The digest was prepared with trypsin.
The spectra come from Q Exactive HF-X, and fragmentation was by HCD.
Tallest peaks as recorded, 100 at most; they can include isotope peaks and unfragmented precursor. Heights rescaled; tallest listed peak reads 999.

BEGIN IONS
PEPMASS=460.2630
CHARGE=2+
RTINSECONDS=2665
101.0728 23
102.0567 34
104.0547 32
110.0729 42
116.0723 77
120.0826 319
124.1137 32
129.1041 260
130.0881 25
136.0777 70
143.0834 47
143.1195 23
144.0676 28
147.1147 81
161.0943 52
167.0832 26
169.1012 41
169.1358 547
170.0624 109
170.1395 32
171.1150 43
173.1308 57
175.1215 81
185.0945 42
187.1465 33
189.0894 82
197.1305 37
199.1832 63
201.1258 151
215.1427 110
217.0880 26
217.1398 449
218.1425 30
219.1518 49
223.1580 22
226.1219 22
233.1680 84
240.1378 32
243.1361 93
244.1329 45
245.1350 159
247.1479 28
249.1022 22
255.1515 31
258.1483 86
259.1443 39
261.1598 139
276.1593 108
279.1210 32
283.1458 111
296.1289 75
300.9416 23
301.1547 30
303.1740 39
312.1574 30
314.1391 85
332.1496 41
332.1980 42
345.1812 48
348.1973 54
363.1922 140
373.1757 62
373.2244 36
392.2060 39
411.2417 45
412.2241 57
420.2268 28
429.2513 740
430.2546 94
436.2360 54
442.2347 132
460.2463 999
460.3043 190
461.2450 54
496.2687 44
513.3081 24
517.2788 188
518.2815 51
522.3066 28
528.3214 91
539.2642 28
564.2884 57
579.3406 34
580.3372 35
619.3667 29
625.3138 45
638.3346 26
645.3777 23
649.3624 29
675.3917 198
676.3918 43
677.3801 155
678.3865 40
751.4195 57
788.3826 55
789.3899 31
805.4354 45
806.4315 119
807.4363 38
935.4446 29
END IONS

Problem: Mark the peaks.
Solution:
y4: 429.2513
a2: 217.1398
imm F: 120.0826
y1-H2O: 129.1041
y6: 675.3917
b2: 245.1350
y2: 261.1598
y7: 806.4315
int(PAN): 283.1458
y4 isotope: 430.2546
y5: 528.3214
y1: 147.1147
y4-NH3: 412.2241
y4-H2O: 411.2417
y2-NH3: 244.1329
y6 isotope: 676.3918
y3: 332.1980
b3: 392.2060
y7 isotope: 807.4363
imm M: 104.0547
a2 isotope: 218.1425
y1-NH3: 130.0881

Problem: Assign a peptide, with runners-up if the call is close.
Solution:
  LMFVPANK, 99%

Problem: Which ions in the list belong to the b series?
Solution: b2 and b3.